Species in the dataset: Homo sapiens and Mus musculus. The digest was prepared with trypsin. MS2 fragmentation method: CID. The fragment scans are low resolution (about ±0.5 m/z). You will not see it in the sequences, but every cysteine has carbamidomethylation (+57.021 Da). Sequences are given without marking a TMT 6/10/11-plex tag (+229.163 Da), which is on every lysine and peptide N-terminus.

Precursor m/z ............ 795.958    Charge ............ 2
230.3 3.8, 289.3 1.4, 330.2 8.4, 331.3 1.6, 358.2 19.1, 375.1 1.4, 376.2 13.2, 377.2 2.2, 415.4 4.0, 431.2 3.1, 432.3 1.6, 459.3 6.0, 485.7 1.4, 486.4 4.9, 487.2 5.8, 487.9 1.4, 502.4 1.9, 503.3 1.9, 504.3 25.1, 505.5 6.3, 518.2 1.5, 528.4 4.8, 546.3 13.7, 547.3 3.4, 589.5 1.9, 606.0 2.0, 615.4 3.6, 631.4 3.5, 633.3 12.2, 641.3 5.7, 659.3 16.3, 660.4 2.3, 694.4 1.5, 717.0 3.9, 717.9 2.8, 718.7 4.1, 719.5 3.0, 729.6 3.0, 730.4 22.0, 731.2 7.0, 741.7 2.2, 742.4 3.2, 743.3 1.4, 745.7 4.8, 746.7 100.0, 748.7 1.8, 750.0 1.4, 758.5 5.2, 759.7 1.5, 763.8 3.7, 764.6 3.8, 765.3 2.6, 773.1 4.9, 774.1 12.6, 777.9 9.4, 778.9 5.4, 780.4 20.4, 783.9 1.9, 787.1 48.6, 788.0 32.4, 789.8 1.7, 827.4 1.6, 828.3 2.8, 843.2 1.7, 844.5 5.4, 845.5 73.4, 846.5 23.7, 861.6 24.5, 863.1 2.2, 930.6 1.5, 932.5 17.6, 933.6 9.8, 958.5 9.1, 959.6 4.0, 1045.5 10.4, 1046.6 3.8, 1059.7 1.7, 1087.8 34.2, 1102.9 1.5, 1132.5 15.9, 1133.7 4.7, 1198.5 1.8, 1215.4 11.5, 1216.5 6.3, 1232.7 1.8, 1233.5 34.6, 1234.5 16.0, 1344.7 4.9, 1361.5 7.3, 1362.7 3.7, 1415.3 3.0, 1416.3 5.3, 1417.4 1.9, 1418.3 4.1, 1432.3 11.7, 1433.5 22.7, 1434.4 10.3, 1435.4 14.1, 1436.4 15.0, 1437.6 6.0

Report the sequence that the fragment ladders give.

The 2+ precursor at m/z 795.958 corresponds to a neutral mass of 1589.901 Da.

y ladder, starting at 19.018 for water plus a proton, read from the C-terminus:
y1 376.2: +357.2 = K(+229.16)
y2 504.3: +128.1 = Q
y3 633.3: +129.0 = E
y4 746.7: +113.4 = L/I
y5 861.6: +114.9 = D
y6 932.5: +70.9 = A
y7 1045.5: +113.0 = L/I
y8 1132.5: +87.0 = S
y9 1233.5: +101.0 = T
Between the last y ion and the whole peptide (MH+): 357.4 = Q with the terminal +229.16

b ions read from the N-terminal end; the starting point is a proton (1.007):
b1 358.2: +357.2 = Q with the terminal +229.16
b2 459.3: +101.1 = T
b3 546.3: +87.0 = S
b4 659.3: +113.0 = L/I
b5 730.4: +71.1 = A
b6 845.5: +115.1 = D
b7 958.5: +113.0 = L/I
b8 1087.8: +129.3 = E
b9 1215.4: +127.6 = Q
(MH+ - H2O) less the final b ion: 357.5 = K(+229.16)

Answer: the peptide is QTSLADLEQK, with calculated mass 1589.903 Da. The ladders do not distinguish L from I.

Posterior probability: 99%
Interpreted peaks: 330.2 = a1+ | 358.2 = b1+ | 376.2 = y1+ | 377.2 = y1+ M+1 | 459.3 = b2+ | 486.4 = y2-H2O+ | 487.2 = y2-NH3+ | 504.3 = y2+ | 505.5 = y2+ M+1 | 528.4 = b3-H2O+ | 546.3 = b3+ | 547.3 = b3+ M+1 | 615.4 = y3-H2O+ | 631.4 = a4+ | 633.3 = y3+ | 641.3 = b4-H2O+ | 659.3 = b4+ | 660.4 = b4+ M+1 | 730.4 = b5+ | 731.2 = b5+ M+1 | 746.7 = y4+ | 787.1 = parent-H2O++ | 828.3 = b6-NH3+ | 844.5 = y5-NH3+ | 845.5 = b6+ | 846.5 = b6+ M+1 | 861.6 = y5+ | 932.5 = y6+ | 933.6 = y6+ M+1 | 958.5 = b7+ | 959.6 = b7+ M+1 | 1045.5 = y7+ | 1046.6 = y7+ M+1 | 1087.8 = b8+ | 1132.5 = y8+ | 1133.7 = y8+ M+1 | 1215.4 = b9+ | 1216.5 = b9+ M+1 | 1233.5 = y9+ | 1234.5 = y9+ M+1